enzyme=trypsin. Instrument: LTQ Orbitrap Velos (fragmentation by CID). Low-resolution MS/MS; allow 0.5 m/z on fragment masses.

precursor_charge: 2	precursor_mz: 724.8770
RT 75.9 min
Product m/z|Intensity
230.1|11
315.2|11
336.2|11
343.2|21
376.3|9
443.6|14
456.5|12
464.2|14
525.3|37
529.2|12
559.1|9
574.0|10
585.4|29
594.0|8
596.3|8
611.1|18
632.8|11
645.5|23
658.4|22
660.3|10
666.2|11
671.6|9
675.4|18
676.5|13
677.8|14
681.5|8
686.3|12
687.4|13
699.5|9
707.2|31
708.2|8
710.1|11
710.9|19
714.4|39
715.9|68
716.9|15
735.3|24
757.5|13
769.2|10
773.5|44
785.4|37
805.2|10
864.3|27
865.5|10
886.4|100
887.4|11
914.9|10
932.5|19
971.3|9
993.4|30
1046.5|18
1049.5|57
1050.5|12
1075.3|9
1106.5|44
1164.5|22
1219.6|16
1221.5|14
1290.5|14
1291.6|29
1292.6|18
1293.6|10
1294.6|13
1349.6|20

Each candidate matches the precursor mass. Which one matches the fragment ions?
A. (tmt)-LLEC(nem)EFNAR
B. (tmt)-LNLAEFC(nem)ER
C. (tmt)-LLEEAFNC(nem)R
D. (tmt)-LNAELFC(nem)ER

Answer: C

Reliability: 99%
Assignments: precursor-H2O++ at 715.9, y8 at 1106.5, b4 at 714.4, b5 at 785.4, y7 at 993.4, b3 at 585.4, y6 at 864.3, y5 at 735.3, b1 at 343.2, b6 at 932.5, b7 at 1046.5, a1 at 315.2, y6 isotope at 865.5